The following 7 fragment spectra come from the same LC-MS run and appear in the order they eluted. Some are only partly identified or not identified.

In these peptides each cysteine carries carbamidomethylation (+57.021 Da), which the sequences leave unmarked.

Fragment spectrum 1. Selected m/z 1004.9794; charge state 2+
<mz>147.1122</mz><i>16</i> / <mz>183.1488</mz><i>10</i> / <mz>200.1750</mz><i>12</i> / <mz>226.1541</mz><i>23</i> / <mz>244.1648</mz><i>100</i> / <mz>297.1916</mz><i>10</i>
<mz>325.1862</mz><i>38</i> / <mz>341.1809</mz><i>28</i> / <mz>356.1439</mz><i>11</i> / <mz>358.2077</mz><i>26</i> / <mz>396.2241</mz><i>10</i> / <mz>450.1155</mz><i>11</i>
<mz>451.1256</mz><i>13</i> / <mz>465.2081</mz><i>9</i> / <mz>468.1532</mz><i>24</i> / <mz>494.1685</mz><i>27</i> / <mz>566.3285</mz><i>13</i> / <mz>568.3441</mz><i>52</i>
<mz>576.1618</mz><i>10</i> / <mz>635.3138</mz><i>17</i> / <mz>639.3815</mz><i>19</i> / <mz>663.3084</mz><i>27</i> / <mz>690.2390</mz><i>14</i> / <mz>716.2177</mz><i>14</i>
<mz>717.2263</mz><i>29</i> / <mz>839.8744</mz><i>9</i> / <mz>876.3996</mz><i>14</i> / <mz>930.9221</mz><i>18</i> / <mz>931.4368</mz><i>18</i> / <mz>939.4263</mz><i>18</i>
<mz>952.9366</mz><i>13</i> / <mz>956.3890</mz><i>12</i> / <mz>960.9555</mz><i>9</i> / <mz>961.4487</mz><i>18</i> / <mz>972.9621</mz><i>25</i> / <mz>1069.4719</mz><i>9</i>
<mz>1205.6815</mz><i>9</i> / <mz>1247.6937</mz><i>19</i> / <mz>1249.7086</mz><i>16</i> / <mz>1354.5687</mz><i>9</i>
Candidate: VAPEEHPTLLTEAPLNPK and an iron(III) ion in place of three protons (+52.911 Da), position not fixed by the fragments (confidence 40%)
Observed mass: 2007.944 Da
What each peak is: 147.1122 [y1], 226.1541 [y2-H2O], 244.1648 [y2], 325.1862 [int. PLN], 341.1809 [y3-NH3], 358.2077 [y3], 396.2241 [int. APLN], 450.1155 [b4], 465.2081 [int. EHPT], 568.3441 [y5], 639.3815 [y6], 716.2177 [b6]

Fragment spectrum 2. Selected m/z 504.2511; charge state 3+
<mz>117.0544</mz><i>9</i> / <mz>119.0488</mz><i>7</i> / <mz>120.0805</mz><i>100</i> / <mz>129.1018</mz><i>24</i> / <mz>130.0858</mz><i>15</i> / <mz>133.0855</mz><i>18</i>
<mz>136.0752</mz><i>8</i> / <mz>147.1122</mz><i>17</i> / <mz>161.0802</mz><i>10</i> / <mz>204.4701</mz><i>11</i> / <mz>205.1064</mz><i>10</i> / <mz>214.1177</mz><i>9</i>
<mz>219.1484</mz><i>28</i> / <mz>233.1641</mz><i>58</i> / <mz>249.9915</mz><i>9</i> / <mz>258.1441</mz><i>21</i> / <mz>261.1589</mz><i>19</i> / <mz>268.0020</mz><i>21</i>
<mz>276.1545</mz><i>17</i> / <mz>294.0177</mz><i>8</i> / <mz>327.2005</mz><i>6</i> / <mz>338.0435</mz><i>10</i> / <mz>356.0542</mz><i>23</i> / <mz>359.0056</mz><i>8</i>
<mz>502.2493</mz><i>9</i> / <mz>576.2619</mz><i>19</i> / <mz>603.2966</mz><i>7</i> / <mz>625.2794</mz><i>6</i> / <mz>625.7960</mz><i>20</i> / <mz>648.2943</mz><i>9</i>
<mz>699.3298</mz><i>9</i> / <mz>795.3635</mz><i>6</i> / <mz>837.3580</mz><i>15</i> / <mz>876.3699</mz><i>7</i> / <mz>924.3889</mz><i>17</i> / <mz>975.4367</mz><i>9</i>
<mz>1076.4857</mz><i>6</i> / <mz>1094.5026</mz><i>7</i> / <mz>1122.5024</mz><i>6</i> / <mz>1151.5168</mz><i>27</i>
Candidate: IFVGGLSPDTPEEK plus a sodium ion in place of a proton (+21.982 Da), site not determined (confidence 90%)
Source protein: Heterogeneous nuclear ribonucleoprotein D0 (Hnrnpd, Q60668); Protein positions: 184-197; Observed mass: 1509.731 Da
What each peak is: 120.0805 [immonium F], 129.1018 [y1-H2O], 130.0858 [y1-NH3], 147.1122 [y1], 214.1177 [int. VGG], 233.1641 [a2], 258.1441 [y2-H2O], 261.1589 [b2], 276.1545 [y2], 327.2005 [int. VGGL], 576.2619 [y11(2+)], 625.2794 [y5], 625.7960 [y12(2+)], 699.3298 [y13(2+)], 837.3580 [y7], 924.3889 [y8], 1076.4857 [y10-H2O], 1094.5026 [y10], 1151.5168 [y11]

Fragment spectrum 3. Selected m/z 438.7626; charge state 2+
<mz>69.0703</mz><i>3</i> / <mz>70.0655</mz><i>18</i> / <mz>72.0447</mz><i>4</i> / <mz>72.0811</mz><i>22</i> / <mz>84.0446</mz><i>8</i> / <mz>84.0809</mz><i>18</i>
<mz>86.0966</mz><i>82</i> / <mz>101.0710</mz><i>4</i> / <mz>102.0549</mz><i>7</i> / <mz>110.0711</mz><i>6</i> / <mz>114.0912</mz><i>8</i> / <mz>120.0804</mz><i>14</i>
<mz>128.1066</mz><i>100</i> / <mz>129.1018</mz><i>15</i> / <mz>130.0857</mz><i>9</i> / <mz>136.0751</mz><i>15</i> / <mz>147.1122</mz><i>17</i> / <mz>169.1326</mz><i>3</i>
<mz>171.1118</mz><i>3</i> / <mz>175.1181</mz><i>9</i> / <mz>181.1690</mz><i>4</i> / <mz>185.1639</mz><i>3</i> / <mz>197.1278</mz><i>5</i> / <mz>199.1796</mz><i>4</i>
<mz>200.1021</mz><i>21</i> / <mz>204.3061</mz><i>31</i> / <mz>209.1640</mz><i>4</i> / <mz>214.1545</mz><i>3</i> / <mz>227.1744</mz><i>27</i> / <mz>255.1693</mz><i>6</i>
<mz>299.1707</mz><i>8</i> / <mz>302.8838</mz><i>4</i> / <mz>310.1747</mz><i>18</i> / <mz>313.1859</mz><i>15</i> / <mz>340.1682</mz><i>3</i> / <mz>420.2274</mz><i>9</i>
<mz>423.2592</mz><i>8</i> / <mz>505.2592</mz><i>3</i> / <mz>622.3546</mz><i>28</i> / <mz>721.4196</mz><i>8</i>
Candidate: (ac)-LVAQLYK (confidence 85%)
PTMs: acetylation on the N-terminus; Formula: C42H69N9O11; Mass error: -1.1 ppm; Explained intensity: 75%; Source protein: Citrate synthase, mitochondrial (Cs, Q9CZU6); Protein positions: 376-382; Observed mass: 875.511 Da
What each peak is: 72.0811 [immonium V], 84.0446 [immonium Q-NH3], 84.0809 [immonium K-NH3], 86.0966 [immonium L/I], 101.0710 [immonium Q], 128.1066 [a1], 129.1018 [y1-H2O], 130.0857 [y1-NH3], 136.0751 [immonium Y], 147.1122 [y1], 171.1118 [int. VA], 200.1021 [int. AQ], 227.1744 [a2], 255.1693 [b2], 299.1707 [int. VAQ], 310.1747 [y2], 313.1859 [int. AQL], 423.2592 [y3], 622.3546 [y5], 721.4196 [y6]

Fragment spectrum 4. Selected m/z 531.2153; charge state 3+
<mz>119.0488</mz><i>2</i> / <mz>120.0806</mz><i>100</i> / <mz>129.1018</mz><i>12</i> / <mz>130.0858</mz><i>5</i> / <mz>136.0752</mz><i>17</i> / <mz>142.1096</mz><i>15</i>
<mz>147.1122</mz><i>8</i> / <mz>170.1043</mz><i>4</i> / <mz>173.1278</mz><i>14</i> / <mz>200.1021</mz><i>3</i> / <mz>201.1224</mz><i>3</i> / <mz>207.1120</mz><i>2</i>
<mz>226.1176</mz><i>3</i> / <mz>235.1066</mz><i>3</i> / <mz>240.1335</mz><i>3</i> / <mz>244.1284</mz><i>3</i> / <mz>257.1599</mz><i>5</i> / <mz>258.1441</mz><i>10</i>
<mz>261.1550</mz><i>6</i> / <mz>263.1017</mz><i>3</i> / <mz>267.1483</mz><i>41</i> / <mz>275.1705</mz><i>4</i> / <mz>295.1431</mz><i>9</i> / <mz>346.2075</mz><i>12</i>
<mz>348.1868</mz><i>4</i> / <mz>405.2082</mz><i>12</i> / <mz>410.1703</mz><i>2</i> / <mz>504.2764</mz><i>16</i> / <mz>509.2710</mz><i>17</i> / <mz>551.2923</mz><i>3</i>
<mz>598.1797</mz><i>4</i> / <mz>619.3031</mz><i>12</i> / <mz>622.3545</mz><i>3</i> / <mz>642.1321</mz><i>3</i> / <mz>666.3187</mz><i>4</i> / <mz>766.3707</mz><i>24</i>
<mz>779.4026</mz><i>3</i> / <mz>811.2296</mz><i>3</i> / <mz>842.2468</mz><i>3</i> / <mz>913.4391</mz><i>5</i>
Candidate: SIDDLEDELYAQK with an iron(III) ion in place of three protons (+52.911 Da); the site is not settled (confidence 90%)
Source protein: Tropomyosin alpha-1 chain (Tpm1, P58771); Protein positions: 252-264; Observed mass: 1590.624 Da
What each peak is: 129.1018 [y1-H2O], 130.0858 [y1-NH3], 136.0752 [immonium Y], 147.1122 [y1], 173.1278 [a2], 201.1224 [b2], 257.1599 [y2-H2O], 258.1441 [y2-NH3], 275.1705 [y2], 346.2075 [y3], 509.2710 [y4], 622.3545 [y5]

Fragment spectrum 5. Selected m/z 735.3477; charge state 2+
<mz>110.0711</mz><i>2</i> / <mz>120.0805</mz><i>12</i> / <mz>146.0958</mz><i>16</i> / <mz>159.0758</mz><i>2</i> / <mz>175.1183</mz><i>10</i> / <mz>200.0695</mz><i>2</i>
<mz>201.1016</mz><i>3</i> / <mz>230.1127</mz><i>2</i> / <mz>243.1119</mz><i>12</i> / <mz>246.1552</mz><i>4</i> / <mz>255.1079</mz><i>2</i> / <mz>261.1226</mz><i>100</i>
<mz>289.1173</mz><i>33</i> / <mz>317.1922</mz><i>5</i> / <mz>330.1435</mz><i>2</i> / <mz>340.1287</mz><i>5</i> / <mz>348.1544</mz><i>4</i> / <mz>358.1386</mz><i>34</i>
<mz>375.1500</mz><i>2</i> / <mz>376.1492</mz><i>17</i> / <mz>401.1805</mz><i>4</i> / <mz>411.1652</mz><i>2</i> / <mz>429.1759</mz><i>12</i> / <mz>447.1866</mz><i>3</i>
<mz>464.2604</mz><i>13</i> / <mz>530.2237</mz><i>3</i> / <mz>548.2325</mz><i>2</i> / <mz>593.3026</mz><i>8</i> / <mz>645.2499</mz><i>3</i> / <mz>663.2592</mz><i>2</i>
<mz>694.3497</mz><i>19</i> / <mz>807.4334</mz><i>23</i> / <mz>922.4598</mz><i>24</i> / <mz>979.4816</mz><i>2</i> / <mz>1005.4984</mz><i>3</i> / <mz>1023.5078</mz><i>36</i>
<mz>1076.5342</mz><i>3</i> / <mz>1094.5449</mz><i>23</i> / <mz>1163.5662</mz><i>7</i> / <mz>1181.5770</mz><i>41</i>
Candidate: (+26)-DFSATDLTEFAAR (confidence 75%)
Observed mass: 1468.681 Da
What each peak is: 120.0805 [immonium F], 159.0758 [int. SA], 175.1183 [y1], 246.1552 [y2], 261.1226 [a2], 289.1173 [b2], 317.1922 [y3], 348.1544 [a3], 358.1386 [b3-H2O], 375.1500 [int. SATD], 376.1492 [b3], 429.1759 [b4-H2O], 447.1866 [b4], 464.2604 [y4], 530.2237 [b5-H2O], 548.2325 [b5], 593.3026 [y5], 645.2499 [b6-H2O], 663.2592 [b6], 694.3497 [y6], 807.4334 [y7], 922.4598 [y8], 1005.4984 [y9-H2O], 1023.5078 [y9], 1076.5342 [y10-H2O], 1094.5449 [y10], 1163.5662 [y11-H2O], 1181.5770 [y11]

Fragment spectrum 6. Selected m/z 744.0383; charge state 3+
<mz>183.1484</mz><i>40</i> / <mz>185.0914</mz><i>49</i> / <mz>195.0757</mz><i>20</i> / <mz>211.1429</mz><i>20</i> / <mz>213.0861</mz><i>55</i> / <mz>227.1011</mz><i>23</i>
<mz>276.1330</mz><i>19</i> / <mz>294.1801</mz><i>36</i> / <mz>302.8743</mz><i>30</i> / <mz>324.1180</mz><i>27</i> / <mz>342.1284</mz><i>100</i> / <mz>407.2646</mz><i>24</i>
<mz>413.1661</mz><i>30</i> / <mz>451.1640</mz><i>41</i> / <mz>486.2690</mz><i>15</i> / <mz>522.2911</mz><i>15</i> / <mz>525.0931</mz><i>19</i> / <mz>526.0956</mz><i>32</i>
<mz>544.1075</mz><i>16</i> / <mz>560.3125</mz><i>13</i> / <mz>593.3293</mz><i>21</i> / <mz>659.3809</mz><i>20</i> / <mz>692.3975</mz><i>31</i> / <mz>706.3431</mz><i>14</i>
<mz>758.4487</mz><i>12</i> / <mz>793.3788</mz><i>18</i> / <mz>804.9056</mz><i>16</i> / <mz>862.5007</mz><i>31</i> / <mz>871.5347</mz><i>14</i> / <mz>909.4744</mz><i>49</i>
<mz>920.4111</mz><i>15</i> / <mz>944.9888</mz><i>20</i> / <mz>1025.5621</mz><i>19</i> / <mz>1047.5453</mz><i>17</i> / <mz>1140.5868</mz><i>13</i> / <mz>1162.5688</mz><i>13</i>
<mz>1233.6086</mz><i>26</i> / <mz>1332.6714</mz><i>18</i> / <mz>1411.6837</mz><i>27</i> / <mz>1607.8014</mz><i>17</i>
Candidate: DPEAPIFQVADYGIVADLFK + a sodium ion in place of a proton (+21.982 Da) (site open) (confidence 90%)
Source protein: Electron transfer flavoprotein subunit alpha, mitochondrial (Etfa, Q99LC5); Protein positions: 302-321; Observed mass: 2229.093 Da
What each peak is: 183.1484 [int. PI-CO], 185.0914 [a2], 195.0757 [b2-H2O], 211.1429 [int. PI], 213.0861 [b2], 227.1011 [int. PE], 276.1330 [int. FQ], 294.1801 [y2], 324.1180 [b3-H2O], 342.1284 [b3], 407.2646 [y3], 413.1661 [b4], 486.2690 [int. PIFQ], 522.2911 [y4], 593.3293 [y5], 692.3975 [y6], 862.5007 [y8], 909.4744 [y16(2+)], 944.9888 [y17(2+)], 1025.5621 [y9], 1162.5688 [y10], 1233.6086 [y11], 1332.6714 [y12], 1607.8014 [y14]

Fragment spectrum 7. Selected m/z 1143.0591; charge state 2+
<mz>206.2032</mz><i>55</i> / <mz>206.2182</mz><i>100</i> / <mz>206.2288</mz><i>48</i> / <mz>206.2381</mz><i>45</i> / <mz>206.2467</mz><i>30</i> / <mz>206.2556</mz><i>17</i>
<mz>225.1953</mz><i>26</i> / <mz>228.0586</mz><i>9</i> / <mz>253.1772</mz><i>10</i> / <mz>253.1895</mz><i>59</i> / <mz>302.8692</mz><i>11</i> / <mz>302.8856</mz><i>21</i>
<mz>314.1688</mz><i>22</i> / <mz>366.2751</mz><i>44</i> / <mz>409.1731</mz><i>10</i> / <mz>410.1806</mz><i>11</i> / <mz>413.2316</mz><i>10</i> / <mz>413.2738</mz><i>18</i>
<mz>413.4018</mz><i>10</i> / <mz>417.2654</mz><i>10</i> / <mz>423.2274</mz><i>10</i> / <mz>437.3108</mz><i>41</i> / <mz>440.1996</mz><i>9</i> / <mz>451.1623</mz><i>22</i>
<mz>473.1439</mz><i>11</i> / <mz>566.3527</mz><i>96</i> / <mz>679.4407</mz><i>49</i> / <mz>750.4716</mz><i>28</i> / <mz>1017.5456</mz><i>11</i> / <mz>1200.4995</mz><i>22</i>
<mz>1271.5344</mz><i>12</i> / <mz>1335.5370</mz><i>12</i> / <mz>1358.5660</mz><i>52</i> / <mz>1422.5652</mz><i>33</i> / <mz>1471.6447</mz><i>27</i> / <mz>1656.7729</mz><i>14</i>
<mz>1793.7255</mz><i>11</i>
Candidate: (+26)-LLIAELAISACEFM(ox)FEETR (confidence 40%)
Observed mass: 2284.104 Da
What each peak is: 225.1953 [a2], 253.1895 [b2], 314.1688 [int. IAE], 366.2751 [b3], 437.3108 [b4], 566.3527 [b5], 679.4407 [b6], 750.4716 [b7], 1200.4995 [y9-CH4SO], 1271.5344 [y10-CH4SO], 1335.5370 [y10], 1358.5660 [y11-CH4SO], 1422.5652 [y11], 1471.6447 [y12-CH4SO]

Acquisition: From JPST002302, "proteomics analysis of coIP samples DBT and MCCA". Taxonomy: Mus musculus. Experimental condition: genotype: wild type; treatment: anti-MCCA antibody pull-down. Peptides were produced with trypsin as the protease. Which instrument and fragmentation? Q Exactive and HCD.